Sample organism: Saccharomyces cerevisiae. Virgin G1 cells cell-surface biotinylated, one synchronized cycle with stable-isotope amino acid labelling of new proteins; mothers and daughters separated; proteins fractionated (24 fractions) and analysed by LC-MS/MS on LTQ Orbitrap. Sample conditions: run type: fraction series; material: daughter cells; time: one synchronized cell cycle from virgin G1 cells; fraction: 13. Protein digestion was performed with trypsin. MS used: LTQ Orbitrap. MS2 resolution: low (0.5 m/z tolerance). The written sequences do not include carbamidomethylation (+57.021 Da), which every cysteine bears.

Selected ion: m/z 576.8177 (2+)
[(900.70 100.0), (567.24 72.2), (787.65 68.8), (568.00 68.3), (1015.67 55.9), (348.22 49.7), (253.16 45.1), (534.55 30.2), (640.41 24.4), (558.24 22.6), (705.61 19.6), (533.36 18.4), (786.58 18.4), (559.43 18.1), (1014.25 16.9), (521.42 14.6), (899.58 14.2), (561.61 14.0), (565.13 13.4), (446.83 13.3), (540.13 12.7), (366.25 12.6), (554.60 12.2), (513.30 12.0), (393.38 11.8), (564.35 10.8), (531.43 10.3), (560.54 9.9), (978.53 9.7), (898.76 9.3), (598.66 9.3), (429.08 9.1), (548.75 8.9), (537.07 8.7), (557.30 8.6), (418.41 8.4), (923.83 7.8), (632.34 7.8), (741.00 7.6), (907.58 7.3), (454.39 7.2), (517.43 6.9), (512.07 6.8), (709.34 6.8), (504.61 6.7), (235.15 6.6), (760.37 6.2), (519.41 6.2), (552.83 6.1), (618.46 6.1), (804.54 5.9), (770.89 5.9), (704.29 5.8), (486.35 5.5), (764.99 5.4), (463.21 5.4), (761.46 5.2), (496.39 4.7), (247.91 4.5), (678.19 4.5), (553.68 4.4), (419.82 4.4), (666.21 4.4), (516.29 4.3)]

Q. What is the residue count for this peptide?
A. The peptide is 9 residues long.

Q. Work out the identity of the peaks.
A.
m/z 640.41: y5
m/z 787.65: y6
m/z 900.70: y7
m/z 1015.67: y8
m/z 253.16: b2
m/z 366.25: b3
m/z 513.30: b4
m/z 235.15: b2-H2O
m/z 348.22: b3-H2O

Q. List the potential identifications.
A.
* HDIFLQFAR[Label:13C(6)] | confident, 99%

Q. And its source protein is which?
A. Saccharolysin (PRD1, P25375), residues 131 to 139.

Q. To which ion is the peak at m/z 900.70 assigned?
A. Peak m/z 900.70 -> y7: the last 7 residues (IFLQFAR), charge 1+.